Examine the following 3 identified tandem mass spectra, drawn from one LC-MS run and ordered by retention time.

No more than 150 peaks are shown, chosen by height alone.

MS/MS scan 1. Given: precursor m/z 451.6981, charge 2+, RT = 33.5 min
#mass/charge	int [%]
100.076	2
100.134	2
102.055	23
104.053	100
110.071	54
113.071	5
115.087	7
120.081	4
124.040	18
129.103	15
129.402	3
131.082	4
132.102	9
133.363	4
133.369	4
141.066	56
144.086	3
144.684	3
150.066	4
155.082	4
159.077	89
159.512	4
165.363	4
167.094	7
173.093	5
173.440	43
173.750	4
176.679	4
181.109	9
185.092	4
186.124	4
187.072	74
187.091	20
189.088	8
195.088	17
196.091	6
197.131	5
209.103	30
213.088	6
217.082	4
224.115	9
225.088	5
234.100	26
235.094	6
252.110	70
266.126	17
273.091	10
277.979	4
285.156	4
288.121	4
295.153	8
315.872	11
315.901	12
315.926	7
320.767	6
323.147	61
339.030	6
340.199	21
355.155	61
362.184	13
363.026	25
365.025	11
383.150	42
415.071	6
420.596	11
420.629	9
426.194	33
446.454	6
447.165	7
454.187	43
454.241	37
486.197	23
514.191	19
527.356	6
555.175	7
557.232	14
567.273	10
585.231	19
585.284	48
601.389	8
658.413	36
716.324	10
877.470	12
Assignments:
- 132.102: y1 +I
- 340.199: y3 +HA
- 454.241: y5 +GG
- 585.284: y6 +M
- 716.324: y7 +M
- 187.072: b2 +GE
- 159.077: a2
- 252.110: int. GGH
- 266.126: int. GHA
- 323.147: int. GGHA
- 383.150: int. MGGH
- 102.055: imm E
- 104.053: imm M
- 110.071: imm H
Top hit: GEMMGGHAI [98%]

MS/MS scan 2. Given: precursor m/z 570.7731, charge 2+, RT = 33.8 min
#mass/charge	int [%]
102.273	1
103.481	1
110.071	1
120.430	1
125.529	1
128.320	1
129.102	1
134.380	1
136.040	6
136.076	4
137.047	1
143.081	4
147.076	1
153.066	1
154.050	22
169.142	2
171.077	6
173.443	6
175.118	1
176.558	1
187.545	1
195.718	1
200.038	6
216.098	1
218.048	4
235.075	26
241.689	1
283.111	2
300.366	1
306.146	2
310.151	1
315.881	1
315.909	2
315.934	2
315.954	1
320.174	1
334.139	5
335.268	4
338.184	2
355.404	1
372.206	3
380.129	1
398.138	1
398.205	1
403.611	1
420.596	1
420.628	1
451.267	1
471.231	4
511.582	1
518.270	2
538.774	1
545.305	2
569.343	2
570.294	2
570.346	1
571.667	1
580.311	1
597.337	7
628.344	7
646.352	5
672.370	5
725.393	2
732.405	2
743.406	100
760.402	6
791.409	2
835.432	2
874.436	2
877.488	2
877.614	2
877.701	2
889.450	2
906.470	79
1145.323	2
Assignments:
- 147.076: y2 +GA
- 545.305: y5 +RIE
- 646.352: y6 +T
- 743.406: y7 +P
- 372.206: y7++
- 906.470: y8 +Y
- 235.075: b2 +SM[Oxidation]
- 398.138: b3 +Y
- 628.344: y6-H2O
- 725.393: y7-H2O
- 889.450: y8-NH3
- 171.077: b2-CH4SO
- 334.139: b3-CH4SO
- 380.129: b3-H2O
- 538.774: p-CH4SO++
- 518.270: int. YPTR
- 597.337: int. PTRIE
- 136.076: imm Y
Top hit: SM[Oxidation]YPTRIEGA [99%]

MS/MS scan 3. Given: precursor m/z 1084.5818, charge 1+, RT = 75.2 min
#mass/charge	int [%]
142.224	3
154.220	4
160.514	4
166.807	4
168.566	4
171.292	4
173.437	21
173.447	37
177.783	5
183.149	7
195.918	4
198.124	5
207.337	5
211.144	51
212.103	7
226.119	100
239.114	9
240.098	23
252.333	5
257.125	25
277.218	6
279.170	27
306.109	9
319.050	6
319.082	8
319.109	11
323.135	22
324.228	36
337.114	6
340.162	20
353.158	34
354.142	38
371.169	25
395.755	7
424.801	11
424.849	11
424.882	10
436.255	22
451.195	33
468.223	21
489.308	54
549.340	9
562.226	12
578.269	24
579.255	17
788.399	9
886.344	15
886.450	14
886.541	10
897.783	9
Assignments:
- 279.170: y2 +IF
- 489.308: y4 +PL
- 257.125: b2 +QQ
- 371.169: b3 +N
- 468.223: b4 +P
- 451.195: b4-NH3
- 578.269: b5-H2O
- 579.255: b5-NH3
- 788.399: b7-H2O
- 324.228: int. PLI
- 340.162: int. QNP
- 436.255: int. PQPL
- 549.340: int. PQPLI
Top hit: QQNPQPLIF [99%]

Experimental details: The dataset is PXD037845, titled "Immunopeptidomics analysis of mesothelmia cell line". The sample is from Homo sapiens. Cryomilled cells lysed in IGEPAL buffer; HLA-I complexes captured with W6/32 antibody, eluted with 10% acetic acid, RP-HPLC fractionated into 48 fractions concatenated to 10; nanoLC C18 Orbitrap Fusion DDA, HCD, no enzyme. These are peptides measured without any protease digest. The peptides were measured on Orbitrap Fusion.